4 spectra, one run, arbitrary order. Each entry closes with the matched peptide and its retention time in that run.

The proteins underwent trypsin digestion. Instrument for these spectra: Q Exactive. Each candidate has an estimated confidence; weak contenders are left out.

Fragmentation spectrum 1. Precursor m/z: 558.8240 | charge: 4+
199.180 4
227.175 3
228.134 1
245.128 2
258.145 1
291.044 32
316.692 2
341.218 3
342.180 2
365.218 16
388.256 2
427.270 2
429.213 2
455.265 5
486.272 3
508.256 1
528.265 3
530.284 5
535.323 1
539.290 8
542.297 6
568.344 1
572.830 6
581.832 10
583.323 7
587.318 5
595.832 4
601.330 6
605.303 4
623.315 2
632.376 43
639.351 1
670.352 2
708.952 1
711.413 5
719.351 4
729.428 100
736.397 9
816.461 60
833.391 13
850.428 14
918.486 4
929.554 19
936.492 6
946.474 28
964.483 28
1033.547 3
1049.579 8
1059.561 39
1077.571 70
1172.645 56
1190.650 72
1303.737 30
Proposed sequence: ILNINPHTSSLIISPPFIQK
Chance of being right: 99%
Explained peaks: 388.26 is y3, 535.32 is y4, 632.38 is y5, 316.69 is y5++, 729.43 is y6, 365.22 is y6++, 816.46 is y7, 227.18 is b2, 341.22 is b3, 568.34 is b5, 1077.57 is b10, 539.29 is b10++, 1190.65 is b11, 595.83 is b11++, 1303.74 is b12, 258.15 is y2-NH3, 1059.56 is b10-H2O, 530.28 is b10-H2O++, 1172.65 is b11-H2O, 587.32 is b11-NH3++, 199.18 is a2, 1049.58 is a10, 228.13 is int LN, 245.13 is int PF, 342.18 is int PPF, 429.21 is int SPPF, 455.27 is int PPFI, 486.27 is int PFIQ, 583.32 is int PPFIQ, 623.32 is int PHTSSL
tR = 55.5 min

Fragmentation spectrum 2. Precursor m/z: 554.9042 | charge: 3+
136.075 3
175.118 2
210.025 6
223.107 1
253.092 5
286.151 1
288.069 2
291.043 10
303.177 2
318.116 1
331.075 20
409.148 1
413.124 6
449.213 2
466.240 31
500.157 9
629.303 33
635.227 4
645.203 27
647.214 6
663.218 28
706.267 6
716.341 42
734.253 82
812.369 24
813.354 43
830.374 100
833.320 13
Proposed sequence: DHC[Carbamidomethyl]SYAVNSYYQR
Chance of being right: 99%
Explained peaks: 175.12 is y1, 303.18 is y2, 466.24 is y3, 629.30 is y4, 716.34 is y5, 830.37 is y6, 253.09 is b2, 413.12 is b3, 500.16 is b4, 663.22 is b5, 734.25 is b6, 833.32 is b7, 286.15 is y2-NH3, 449.21 is y3-NH3, 812.37 is y6-H2O, 813.35 is y6-NH3, 645.20 is b5-H2O, 635.23 is a5, 136.08 is Y immonium
tR = 29.0 min

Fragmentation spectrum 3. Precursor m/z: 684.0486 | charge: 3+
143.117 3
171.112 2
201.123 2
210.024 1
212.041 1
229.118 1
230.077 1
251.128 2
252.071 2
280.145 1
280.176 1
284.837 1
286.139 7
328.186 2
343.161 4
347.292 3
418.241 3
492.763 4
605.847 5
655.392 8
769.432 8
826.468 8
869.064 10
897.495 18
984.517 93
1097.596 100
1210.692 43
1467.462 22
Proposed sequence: GLDLNDLVLLSGAHTIGVSR
Chance of being right: 99%
Explained peaks: 418.24 is y4, 769.43 is y7, 897.50 is y9, 984.52 is y10, 492.76 is y10++, 1097.60 is y11, 605.85 is y12++, 655.39 is y13++, 826.47 is y16++, 171.11 is b2, 286.14 is b3, 143.12 is a2, 201.12 is int LS, 229.12 is int LD, 230.08 is int ND, 328.19 is int DLV, 343.16 is int DLN
tR = 60.3 min

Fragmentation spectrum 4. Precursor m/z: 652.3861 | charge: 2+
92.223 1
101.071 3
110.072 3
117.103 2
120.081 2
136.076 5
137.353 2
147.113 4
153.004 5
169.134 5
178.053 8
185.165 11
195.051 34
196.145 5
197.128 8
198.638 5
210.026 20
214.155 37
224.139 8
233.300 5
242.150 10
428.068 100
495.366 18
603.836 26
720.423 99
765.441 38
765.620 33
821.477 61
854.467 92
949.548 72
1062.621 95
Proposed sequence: QILQTPTYIVK
Chance of being right: 98%
Explained peaks: 147.11 is y1, 720.42 is y6, 821.48 is y7, 1062.62 is y9, 242.15 is b2, 224.14 is b2-H2O, 101.07 is a1, 214.16 is a2, 136.08 is Y immonium
tR = 41.5 min